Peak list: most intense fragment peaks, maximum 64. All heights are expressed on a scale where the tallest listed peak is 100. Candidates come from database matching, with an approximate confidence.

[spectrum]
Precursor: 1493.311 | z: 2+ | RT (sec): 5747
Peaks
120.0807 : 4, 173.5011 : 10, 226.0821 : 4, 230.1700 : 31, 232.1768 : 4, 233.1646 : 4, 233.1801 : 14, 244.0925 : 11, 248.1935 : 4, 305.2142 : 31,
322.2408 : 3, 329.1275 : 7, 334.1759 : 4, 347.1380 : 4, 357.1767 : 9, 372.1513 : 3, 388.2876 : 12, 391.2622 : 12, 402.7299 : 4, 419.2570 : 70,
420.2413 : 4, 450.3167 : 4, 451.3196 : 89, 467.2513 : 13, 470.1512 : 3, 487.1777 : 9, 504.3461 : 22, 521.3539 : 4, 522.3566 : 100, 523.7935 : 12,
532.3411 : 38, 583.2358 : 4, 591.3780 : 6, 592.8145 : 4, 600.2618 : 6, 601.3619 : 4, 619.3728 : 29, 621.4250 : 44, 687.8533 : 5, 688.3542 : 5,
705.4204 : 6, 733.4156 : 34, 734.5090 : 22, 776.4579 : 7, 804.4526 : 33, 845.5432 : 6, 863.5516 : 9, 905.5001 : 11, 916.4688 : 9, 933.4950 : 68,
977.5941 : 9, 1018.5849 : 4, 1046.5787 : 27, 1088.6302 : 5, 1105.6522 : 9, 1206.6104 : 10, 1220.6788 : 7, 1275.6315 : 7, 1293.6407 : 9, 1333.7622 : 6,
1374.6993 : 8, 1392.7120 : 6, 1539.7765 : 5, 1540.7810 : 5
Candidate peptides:
#1 [TMTpro]-NLSNAEIC[Carbamidomethyl]SVFLLDQNELVAK[TMTpro]: confident
Molecular formula: C119[13C]14H219N29[15N]4O41S; Calculated monoisotopic mass: 2984.6138 Da; Matched intensity: 84%; Bond coverage: 20 of 20; Species: Rattus norvegicus; Order not shown by the fragments: none
Explained peaks:
  120.0807 imm. F
  244.0925 internal DQ
  305.2142 intact tag
  329.1275 internal C[Carbamidomethyl]SV-H2O
  334.1759 internal SVF
  347.1380 internal C[Carbamidomethyl]SV
  357.1767 internal LDQ
  372.1513 internal QNE
  391.2622 a(1)
  419.2570 b(1)
  451.3196 y(1)
  487.1777 internal DQNE
  504.3461 a(2)
  522.3566 y(2)
  532.3411 b(2)
  591.3780 a(3)
  601.3619 b(3)-H2O
  619.3728 b(3)
  621.4250 y(3)
  705.4204 a(4)
  733.4156 b(4)
  734.5090 y(4)
  776.4579 a(5)
  804.4526 b(5)
  845.5432 y(5)-H2O
  863.5516 y(5)
  905.5001 a(6)
  916.4688 b(6)-NH3
  933.4950 b(6)
  977.5941 y(6)
  1018.5849 a(7)
  1046.5787 b(7)
  1088.6302 y(7)-NH3
  1105.6522 y(7)
  1206.6104 b(8)
  1220.6788 y(8)
  1275.6315 b(9)-H2O
  1293.6407 b(9)
  1333.7622 y(9)
  1374.6993 b(10)-H2O
  1392.7120 b(10)
  1539.7765 b(11)
  1540.7810 b(11) M+1

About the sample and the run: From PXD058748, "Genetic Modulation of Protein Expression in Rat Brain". The biological material was derived from Rattus norvegicus. Brain proteomes of two parental rat strains and 29 HXB/BXH recombinant inbred strains were profiled by TMT-based proteomics to map genetic regulation of protein expression. Runs are fractions of pooled TMT-labelled samples, so individual strains are mixed within each run. Peptides were produced with trypsin as the protease. For these measurements the instrument was Orbitrap Fusion and fragmentation was done by HCD.